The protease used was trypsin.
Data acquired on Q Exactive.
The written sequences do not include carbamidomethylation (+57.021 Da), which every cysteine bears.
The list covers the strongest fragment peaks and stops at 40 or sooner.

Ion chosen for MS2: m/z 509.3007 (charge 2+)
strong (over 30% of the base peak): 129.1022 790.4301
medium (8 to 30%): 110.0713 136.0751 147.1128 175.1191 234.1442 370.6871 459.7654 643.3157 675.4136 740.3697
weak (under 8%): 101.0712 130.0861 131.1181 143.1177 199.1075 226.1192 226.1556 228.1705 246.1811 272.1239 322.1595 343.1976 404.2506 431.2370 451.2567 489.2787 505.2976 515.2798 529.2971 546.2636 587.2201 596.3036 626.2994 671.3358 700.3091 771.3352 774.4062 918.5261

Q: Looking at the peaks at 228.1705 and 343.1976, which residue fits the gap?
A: Difference 115.0271, in line with aspartate (D) (residue mass 115.0269).

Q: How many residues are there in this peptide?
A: 10 residues.

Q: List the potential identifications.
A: VKDGLTGLSK, probability 99%

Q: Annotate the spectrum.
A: y1 at 147.1128; y2 at 234.1442; y4 at 404.2506; y5 at 505.2976; y8 at 790.4301; y9 at 918.5261; y9 2+ at 459.7654; b2 at 228.1705; b3 at 343.1976; y1-H2O at 129.1022; y1-NH3 at 130.0861; y9-NH3 2+ at 451.2567

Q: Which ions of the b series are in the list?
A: b2 and b3.

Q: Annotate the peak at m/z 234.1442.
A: You are looking at y2 at m/z 234.1442, which corresponds to the last 2 residues (SK), charge 1+.

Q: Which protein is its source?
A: Zinc-binding protein (SHCRBa_033_B15_R_230, A0A059Q0H8, Saccharum hybrid), residues 59 to 68 (shared; other genes: 1).

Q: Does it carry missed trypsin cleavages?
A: Yes: after K2 (1 in all).